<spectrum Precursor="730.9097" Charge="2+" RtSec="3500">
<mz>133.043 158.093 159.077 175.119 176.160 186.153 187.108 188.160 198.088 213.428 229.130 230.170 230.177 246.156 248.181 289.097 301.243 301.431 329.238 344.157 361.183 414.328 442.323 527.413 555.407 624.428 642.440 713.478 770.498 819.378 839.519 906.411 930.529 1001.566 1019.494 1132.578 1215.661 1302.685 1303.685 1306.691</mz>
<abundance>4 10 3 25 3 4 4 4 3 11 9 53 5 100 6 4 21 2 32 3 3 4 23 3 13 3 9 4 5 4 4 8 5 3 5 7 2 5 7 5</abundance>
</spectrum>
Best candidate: [TMT6plex]-VLLSAGC[Carbamidomethyl]AVDAR (99%)
Formula: C59[13C]4H110N17[15N]O19S; Precursor mass error: +2.0 ppm; Matched intensity: 85%; Cleavages seen: 11 of 11; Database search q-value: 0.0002; From protein: E3 ubiquitin-protein ligase MIB2 (Mib2, Q8R516); Precursor neutral mass: 1459.805 Da; Residues the ladder does not order: none
Peak identities: 133.043 is immonium C(cam) | 158.093 is y(1)-NH3+ | 159.077 is internal-SA | 175.119 is y(1)+ | 229.130 is y(2)-NH3+ | 230.170 is intact tag | 246.156 is y(2)+ | 289.097 is internal-AGC[Carbamidomethyl] | 301.243 is a(1)+ | 329.238 is b(1)+ | 344.157 is y(3)-NH3+ | 361.183 is y(3)+ | 414.328 is a(2)+ | 442.323 is b(2)+ | 527.413 is a(3)+ | 555.407 is b(3)+ | 624.428 is b(4)-H2O+ | 642.440 is b(4)+ | 713.478 is b(5)+ | 770.498 is b(6)+ | 819.378 is y(8)+ | 906.411 is y(9)+ | 930.529 is b(7)+ | 1001.566 is b(8)+ | 1019.494 is y(10)+ | 1132.578 is y(11)+ | 1215.661 is b(10)+

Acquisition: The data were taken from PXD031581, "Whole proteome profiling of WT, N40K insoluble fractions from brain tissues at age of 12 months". Species sampled: Mus musculus. Conditions of this sample: run type: fraction series; material: hippocampus; time: 12 months of age; extract: RIPA-insoluble fraction (8 M urea, 2% SDS); tmt mix: wild type and N40K transgenic; fraction: 25. The enzyme used for digestion was trypsin. The mass spectrometer used was Q Exactive HF, with HCD as the fragmentation method.